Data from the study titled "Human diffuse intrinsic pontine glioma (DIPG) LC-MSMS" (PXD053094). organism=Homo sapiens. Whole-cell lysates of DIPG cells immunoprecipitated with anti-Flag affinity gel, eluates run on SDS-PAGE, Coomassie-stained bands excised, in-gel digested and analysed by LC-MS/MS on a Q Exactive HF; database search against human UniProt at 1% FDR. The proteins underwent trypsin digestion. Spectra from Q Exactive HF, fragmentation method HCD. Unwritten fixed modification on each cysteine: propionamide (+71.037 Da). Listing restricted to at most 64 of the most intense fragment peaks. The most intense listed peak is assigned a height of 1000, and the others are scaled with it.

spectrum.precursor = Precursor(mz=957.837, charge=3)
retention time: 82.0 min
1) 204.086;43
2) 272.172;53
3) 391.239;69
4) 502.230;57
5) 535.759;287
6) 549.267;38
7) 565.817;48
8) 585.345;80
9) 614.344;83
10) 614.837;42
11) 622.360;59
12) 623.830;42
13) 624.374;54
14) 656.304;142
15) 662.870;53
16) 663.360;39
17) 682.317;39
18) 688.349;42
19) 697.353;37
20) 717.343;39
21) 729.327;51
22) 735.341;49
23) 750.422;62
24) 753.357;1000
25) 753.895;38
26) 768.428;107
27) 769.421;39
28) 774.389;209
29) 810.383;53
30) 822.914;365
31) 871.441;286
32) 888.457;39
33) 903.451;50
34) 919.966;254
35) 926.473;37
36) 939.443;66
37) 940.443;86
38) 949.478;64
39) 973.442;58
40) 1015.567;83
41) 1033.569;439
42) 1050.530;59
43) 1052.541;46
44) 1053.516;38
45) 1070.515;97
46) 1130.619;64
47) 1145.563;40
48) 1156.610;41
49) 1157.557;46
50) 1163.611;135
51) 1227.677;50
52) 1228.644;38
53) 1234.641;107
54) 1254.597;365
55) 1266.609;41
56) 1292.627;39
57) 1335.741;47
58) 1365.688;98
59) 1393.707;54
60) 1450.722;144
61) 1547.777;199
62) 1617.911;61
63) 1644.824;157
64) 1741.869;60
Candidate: KLDPAVGSPPAPPPPPVPSPPFPCPADR
Confidence in the match: 0.90
Molecular formula: C133H203N33O36S; Explained intensity: 56%; Protein: NHS-like protein 1 (NHSL1, Q5SYE7); Taxon: Homo sapiens; Measured neutral mass: 2870.489 Da
What each peak is: 535.759 (y9(2+)), 565.817 (b12(2+)), 585.345 (internal-PPPPPV), 614.344 (b13(2+)), 624.374 (b6), 662.870 (b14(2+)), 717.343 (y13-NH3(2+)), 729.327 (y6), 750.422 (b8-H2O), 768.428 (b8), 774.389 (y14(2+)), 822.914 (y15(2+)), 871.441 (y16(2+)), 919.966 (y17(2+)), 1015.567 (b11-H2O), 1033.569 (b11), 1052.541 (y20(2+)), 1070.515 (y9), 1130.619 (b12), 1157.557 (y10), 1227.677 (b13), 1254.597 (y11), 1450.722 (y13), 1547.777 (y14), 1617.911 (b17), 1644.824 (y15), 1741.869 (y16)